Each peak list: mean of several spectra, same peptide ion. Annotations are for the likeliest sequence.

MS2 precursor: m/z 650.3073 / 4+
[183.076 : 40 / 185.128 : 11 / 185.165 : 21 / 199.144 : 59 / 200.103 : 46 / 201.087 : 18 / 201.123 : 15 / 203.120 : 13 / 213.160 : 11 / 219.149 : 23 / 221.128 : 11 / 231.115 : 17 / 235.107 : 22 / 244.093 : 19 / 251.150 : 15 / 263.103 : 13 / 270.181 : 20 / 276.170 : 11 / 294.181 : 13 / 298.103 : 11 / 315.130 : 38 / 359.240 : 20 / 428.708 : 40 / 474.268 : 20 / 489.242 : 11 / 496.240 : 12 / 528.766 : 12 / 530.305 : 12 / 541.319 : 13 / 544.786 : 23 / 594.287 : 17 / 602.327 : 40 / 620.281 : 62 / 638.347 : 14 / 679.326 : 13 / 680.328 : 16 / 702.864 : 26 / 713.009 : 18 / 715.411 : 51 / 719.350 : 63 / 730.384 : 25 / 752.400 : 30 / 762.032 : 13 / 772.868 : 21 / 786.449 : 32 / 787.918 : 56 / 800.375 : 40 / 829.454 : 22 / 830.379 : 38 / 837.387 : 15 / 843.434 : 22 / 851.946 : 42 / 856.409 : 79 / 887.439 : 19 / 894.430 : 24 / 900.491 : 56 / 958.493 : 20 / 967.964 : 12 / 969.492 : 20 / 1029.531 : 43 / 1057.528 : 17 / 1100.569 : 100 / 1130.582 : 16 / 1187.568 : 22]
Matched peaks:
- 489.242: y4
- 620.281: y5
- 719.350: y6
- 856.409: y7
- 428.708: y7²⁺
- 969.492: y8
- 528.766: y9²⁺
- 1187.568: y10
- 594.287: y10²⁺
- 680.328: y12²⁺
- 772.868: y14²⁺
- 830.379: y15²⁺
- 894.430: y16²⁺
- 967.964: y17²⁺
- 679.326: y18³⁺
- 713.009: y19³⁺
- 762.032: y20³⁺
- 800.375: y21³⁺
- 200.103: b2
- 315.130: b3
- 183.076: b2-NH3
- 298.103: b3-NH3
- 496.240: internal HVMQ
Top candidate: AQDFTTFKDGQTAMSIHVMQGER
Confidence: secure
Modified residues: none
Formula: C110H172N32O37S2
Calculated mass: 2597.2003 Da
Share of listed intensity explained: 39%
Bond coverage: 16 of 22
From protein: Chaperone protein HscA (hscA, P0A6Z1)
Location: 420-442
Order not fixed by the main ion series: A1-Q2, G10-Q11, T12-A13, Q20-R23

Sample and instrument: Species: Escherichia coli. Precursors were fragmented using HCD.